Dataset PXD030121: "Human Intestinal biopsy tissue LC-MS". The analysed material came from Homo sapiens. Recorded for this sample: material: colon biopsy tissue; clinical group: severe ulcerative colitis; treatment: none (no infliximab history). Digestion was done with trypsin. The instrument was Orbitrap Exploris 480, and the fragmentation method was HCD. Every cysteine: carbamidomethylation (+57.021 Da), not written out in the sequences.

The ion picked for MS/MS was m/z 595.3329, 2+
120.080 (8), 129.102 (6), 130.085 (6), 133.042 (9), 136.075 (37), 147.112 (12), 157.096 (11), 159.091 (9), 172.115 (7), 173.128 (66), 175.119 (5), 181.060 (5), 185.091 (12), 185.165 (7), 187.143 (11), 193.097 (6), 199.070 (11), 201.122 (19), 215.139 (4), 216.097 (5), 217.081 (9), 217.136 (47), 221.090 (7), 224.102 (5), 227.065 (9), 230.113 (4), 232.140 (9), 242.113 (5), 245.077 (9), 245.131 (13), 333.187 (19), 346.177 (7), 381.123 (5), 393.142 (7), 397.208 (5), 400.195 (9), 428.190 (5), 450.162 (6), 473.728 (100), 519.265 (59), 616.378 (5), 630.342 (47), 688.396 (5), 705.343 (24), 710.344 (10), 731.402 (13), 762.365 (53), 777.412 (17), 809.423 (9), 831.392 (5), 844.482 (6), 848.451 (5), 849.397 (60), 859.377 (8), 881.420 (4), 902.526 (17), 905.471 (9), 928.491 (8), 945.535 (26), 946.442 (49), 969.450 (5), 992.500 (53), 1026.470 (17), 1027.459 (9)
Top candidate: MITIDGK(+43.01)QIK
Match probability: 40%
Alternatives: another sequence or form [60%]
Neutral mass: 1188.651 Da
Marked peaks:
y1: 147.112
y5: 616.378
y6: 731.402
y7: 844.482
y8: 945.535
b2: 245.131
b3: 346.177
y1-H2O: 129.102
y1-NH3: 130.085
a2: 217.136